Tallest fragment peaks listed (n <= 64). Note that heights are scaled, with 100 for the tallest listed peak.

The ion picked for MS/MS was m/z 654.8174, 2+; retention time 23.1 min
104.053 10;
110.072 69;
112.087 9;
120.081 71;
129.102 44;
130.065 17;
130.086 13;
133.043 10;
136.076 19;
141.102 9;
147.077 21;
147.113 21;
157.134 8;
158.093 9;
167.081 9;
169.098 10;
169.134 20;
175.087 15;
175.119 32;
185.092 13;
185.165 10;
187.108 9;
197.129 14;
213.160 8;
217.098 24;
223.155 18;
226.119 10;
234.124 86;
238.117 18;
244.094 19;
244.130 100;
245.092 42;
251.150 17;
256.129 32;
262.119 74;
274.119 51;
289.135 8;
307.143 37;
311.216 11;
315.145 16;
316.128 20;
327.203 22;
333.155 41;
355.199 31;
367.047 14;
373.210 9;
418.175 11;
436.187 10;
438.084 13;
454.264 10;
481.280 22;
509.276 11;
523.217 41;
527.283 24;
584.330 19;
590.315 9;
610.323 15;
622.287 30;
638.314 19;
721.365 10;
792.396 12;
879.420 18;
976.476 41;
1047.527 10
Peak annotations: y1 = 147.11 | y2 = 307.14 | y3 = 436.19 | y4 = 523.22 | y5 = 622.29 | y7 = 792.40 | y8 = 879.42 | y9 = 976.48 | b2 = 262.12 | b3 = 333.16 | y1-H2O = 129.10 | y1-NH3 = 130.09 | y2-H2O = 289.14 | y3-H2O = 418.18 | b2-NH3 = 245.09 | b3-H2O = 315.15 | b3-NH3 = 316.13 | a2 = 234.12 | int AP-CO = 141.10 | int PS-H2O = 167.08 | int AP = 169.10 | int PS = 185.09 | int VS = 187.11 | int APS-H2O = 238.12 | int APS = 256.13 | int PSAV = 355.20 | int PSAVV = 454.26 | immonium F = 120.08 | immonium C(cam) = 133.04
Possible identities: {"NFAPSAVVSEC[+57.0215]K": 0.99}
Calculated mass: 1307.6180 Da
Precursor error: +1.7 ppm
Backbone bonds with an ion: 9 of 11
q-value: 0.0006
Protein: Elongation factor 1-alpha (PF3D7_1357000, Q8I0P6)
Position in protein: 265-276
Cleavage: one end was not made by the enzyme

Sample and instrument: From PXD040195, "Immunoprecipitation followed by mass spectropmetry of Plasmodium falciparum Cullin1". The sample under study is from Plasmodium falciparum 3D7. Proteins were proteolysed with trypsin. Peptides were fragmented with HCD and the spectra were recorded on Q Exactive HF.